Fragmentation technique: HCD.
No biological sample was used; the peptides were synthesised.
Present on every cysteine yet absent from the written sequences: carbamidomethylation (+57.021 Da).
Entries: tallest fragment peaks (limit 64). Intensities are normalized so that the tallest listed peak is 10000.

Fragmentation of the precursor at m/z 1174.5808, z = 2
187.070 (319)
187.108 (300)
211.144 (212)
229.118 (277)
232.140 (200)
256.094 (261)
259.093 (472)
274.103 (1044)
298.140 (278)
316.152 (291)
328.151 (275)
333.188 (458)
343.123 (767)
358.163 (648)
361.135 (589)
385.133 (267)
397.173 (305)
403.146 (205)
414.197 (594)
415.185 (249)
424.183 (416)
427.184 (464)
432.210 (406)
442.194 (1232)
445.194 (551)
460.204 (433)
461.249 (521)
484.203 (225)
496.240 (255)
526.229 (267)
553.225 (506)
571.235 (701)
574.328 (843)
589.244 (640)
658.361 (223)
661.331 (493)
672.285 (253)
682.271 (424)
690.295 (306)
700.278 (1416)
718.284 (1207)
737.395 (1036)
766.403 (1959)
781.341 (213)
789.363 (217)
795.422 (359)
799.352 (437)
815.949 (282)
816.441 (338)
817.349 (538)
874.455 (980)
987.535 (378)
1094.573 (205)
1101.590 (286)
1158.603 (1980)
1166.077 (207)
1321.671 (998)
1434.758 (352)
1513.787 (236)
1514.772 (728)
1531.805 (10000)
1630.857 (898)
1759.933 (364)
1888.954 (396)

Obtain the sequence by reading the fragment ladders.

Converting the precursor at m/z 1174.5808 (2+) to neutral mass gives 2347.147 Da.

Reading the y ions from the C-terminus, with water plus a proton (19.018) as the start:
y2 232.140: +213.122 = a gap that may be G + R, or N + V (this step gives no order)
y3 333.188: +101.048 = T
y4 461.249: +128.061 = Q
y5 574.328: +113.079 = L/I
y6 737.395: +163.067 = Y
y7 874.455: +137.060 = H
y8 987.535: +113.080 = L/I
y9 1101.590: +114.055 = N
y10 1158.603: +57.013 = G
y11 1321.671: +163.068 = Y
y12 1434.758: +113.087 = L/I
y13 1531.805: +97.047 = P
y14 1630.857: +99.052 = V
y16 1888.954: +258.097 = perhaps E + E
MH+ - last y ion: 459.20 = a gap that this step does not resolve

The b-ion series, read from the N-terminus, with a start of 1.007 (one proton):
b 274.103: +273.096 = a gap that may be C(+57.02) + L/I, or S + W (this step gives no order)
b 361.135: +87.032 = S
b 460.204: +99.069 = V
b 589.244: +129.040 = E
b 718.284: +129.040 = E
b 817.349: +99.065 = V

From these steps alone: {273.096}SVEEVPLYGNLHYLQT{213.122}. L is written for L/I.

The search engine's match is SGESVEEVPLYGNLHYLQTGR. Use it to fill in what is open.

SGE weighs 273.096, for the gap of 273.096.
GR weighs 213.123, for the gap of 213.122.
The whole peptide comes to 2347.144 Da, against 2347.147 measured.

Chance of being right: 0.99
Fragment ions: y2 at 232.140, y3 at 333.188, y4 at 461.249, y5 at 574.328, y6 at 737.395, y7 at 874.455, y8 at 987.535, y9 at 1101.590, y10 at 1158.603, y11 at 1321.671, y11^2 at 661.331, y12 at 1434.758, y13 at 1531.805, y13^2 at 766.403, y14 at 1630.857, y14^2 at 815.949, y15 at 1759.933, y16 at 1888.954, b3 at 274.103, b4 at 361.135, b5 at 460.204, b6 at 589.244, b7 at 718.284, b8 at 817.349, y13-H2O at 1513.787, y13-NH3 at 1514.772, b3-H2O at 256.094, b4-H2O at 343.123, b5-H2O at 442.194, b6-H2O at 571.235, b7-H2O at 700.278, b8-H2O at 799.352, a5 at 432.210, a7 at 690.295, a8 at 789.363, parent-NH3^2 at 1166.077, internal-GE at 187.070, internal-SV at 187.108, internal-PL at 211.144, internal-VE at 229.118, internal-EE at 259.093, internal-ESV-H2O at 298.140, internal-ESV at 316.152, internal-VEE at 358.163, internal-ESVE at 445.194, internal-PLYGNL at 658.361